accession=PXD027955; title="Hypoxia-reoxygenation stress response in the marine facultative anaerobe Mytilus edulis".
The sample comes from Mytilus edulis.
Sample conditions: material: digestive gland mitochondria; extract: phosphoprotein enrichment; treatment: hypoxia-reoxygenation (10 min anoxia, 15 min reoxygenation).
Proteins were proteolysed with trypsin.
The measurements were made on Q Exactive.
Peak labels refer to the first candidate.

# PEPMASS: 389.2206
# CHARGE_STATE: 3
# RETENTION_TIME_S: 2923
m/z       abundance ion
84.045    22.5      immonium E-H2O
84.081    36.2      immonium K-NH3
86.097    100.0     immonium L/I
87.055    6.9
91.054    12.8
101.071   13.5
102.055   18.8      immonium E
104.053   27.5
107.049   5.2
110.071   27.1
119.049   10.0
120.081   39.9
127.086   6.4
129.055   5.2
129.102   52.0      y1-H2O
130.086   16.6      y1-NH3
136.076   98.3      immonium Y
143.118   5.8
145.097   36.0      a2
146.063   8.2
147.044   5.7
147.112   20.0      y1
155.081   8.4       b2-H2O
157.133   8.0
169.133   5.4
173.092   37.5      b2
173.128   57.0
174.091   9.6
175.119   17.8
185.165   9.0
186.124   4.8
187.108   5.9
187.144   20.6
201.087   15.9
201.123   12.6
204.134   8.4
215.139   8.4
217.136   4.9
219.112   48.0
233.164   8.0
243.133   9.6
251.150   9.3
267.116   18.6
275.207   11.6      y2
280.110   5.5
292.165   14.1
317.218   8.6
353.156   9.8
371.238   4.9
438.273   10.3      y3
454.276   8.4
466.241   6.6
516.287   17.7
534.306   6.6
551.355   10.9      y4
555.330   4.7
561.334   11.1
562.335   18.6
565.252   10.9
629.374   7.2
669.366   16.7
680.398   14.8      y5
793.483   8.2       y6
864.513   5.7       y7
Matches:
1. TAEALELYKK	99%
Elemental formula: C53H88N12O17
Bonds covered: 8 of 9
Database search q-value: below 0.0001
Residues the ladder does not order: T1-A2